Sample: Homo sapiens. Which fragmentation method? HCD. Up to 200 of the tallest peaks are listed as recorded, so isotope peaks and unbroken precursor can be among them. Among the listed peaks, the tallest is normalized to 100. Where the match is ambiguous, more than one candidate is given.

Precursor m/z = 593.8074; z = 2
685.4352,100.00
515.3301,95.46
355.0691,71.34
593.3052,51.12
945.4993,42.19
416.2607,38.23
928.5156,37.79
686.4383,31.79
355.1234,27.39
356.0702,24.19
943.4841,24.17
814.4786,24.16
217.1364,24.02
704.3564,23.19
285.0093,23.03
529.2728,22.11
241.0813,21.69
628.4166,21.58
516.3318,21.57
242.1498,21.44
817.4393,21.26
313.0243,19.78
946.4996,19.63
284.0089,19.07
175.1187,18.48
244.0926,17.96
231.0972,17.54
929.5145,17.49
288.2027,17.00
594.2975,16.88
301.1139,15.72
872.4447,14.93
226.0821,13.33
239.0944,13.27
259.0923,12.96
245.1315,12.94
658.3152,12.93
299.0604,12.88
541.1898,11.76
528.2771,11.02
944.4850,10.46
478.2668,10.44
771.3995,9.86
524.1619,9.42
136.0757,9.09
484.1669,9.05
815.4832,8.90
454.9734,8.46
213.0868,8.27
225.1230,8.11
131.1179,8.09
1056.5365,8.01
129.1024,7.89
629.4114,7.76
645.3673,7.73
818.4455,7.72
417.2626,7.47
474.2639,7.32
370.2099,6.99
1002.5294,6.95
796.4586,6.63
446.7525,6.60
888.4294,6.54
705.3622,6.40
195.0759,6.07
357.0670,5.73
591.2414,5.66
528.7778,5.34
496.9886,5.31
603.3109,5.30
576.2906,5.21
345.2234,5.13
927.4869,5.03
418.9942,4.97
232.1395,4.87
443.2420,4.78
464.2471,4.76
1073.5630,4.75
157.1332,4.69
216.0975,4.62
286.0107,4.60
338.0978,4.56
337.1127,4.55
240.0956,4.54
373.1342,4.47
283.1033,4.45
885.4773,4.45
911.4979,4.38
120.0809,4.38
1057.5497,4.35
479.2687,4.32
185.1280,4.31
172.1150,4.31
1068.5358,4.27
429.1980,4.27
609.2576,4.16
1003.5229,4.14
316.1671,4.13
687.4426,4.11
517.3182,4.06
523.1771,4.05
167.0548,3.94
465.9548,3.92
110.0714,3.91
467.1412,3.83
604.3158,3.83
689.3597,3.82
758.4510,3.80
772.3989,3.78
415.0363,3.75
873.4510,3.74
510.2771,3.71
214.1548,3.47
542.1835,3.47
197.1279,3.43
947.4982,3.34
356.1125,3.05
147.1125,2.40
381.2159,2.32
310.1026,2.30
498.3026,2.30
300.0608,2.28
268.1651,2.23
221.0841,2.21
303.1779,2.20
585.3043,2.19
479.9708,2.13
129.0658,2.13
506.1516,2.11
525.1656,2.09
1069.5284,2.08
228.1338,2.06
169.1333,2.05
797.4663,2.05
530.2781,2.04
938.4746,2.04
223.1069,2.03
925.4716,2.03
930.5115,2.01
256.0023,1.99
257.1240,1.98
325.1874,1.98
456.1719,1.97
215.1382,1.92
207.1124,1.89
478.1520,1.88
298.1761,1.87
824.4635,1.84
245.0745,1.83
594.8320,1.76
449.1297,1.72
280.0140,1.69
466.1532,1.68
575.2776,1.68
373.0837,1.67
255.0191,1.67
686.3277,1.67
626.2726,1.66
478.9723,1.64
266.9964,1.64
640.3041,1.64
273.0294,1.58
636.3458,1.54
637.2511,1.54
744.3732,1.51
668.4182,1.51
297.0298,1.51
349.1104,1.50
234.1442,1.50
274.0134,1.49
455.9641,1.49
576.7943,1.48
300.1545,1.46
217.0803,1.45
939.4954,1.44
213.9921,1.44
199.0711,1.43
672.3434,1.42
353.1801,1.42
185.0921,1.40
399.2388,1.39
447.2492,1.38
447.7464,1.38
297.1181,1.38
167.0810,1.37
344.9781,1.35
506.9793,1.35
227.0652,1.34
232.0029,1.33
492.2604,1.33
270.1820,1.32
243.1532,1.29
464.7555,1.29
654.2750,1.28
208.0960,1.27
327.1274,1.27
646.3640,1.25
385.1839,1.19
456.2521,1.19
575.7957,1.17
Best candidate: EENEGIVQLR [secure, 99%]
PTMs: none; Elemental formula: C49H83N15O19; Theoretical neutral mass: 1185.5990 Da; Matched intensity: 36%; Bond coverage: 8 of 9; Species: Homo sapiens; Precursor neutral mass: 1185.600 Da; Order not fixed by the main ion series: none
Assigned peaks:
y1	175.12
a2	231.10
b2-H2O	241.08
b2	259.09
int. GIV	270.18
int. NEG-H2O	283.10
y2	288.20
int. EGI	300.15
int. NEG	301.11
b3-H2O	355.12
b3-NH3	356.11
b3	373.13
y3-NH3	399.24
y3	416.26
y3 13C	417.26
y8-NH3++	456.25
b4-H2O	484.17
y4-NH3	498.30
y4	515.33
y4 13C	516.33
b5-H2O	541.19
y5	628.42
b6-H2O	654.28
y6	685.44
y6 13C	686.44
y6 13C2	687.44
y7	814.48
y7 13C	815.48
y8-NH3	911.50
y8	928.52
y8 13C	929.51
y8 13C2	930.51